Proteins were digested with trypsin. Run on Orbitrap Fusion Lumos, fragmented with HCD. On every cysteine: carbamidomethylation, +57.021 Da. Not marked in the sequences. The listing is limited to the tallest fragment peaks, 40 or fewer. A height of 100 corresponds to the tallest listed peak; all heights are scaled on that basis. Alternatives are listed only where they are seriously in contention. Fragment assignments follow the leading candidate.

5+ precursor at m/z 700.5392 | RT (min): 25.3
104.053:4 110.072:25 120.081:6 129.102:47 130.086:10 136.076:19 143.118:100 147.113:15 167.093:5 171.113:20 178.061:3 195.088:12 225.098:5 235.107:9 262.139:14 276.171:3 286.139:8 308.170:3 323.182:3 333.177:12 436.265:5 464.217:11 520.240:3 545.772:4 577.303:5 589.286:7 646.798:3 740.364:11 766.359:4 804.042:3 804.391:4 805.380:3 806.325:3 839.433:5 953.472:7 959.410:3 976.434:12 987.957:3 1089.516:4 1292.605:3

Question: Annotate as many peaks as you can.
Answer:
* 147.11 = y_1 +K
* 262.14 = y_2 +D
* 333.18 = y_3 +A
* 167.09 = y_3++
* 464.22 = y_4 +M
* 577.30 = y_5 +I
* 740.36 = y_6 +Y
* 839.43 = y_7 +V
* 953.47 = y_8 +N
* 545.77 = y_9++ +H
* 589.29 = y_10++ +S
* 1292.61 = y_11 +N[Deamidated]
* 646.80 = y_11++
* 987.96 = y_16++
* 766.36 = y_19+++ +GHK
* 171.11 = b_2 +GI
* 286.14 = b_3 +D
* 805.38 = b_7
* 976.43 = b_9 +GN
* 1089.52 = b_10 +I
* 129.10 = y_1-H2O
* 130.09 = y_1-NH3
* 959.41 = b_9-NH3
* 143.12 = a_2
* 195.09 = int. GH
* 225.10 = int. SH
* 276.17 = int. FK
* 308.17 = int. LGH
* 323.18 = int. GHK
* 436.27 = int. LGHK
* 520.24 = int. DFKE
* 104.05 = imm. M
* 110.07 = imm. H
* 120.08 = imm. F
* 136.08 = imm. Y

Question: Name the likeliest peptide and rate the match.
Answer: GIDFKEDGNILGHKLEYNYN[Deamidated]SHNVYIMADK, probability 0.95

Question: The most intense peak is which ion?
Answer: At m/z 143.118 the ion is a_2, which denotes the first 2 residues (GI), charge 1+, minus CO.

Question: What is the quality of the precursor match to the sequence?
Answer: The calculated m/z is 700.5385, so the error is +1.0 ppm.

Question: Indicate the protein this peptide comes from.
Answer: Green fluorescent protein (GFP, P42212, Aequorea victoria), residues 127 to 156.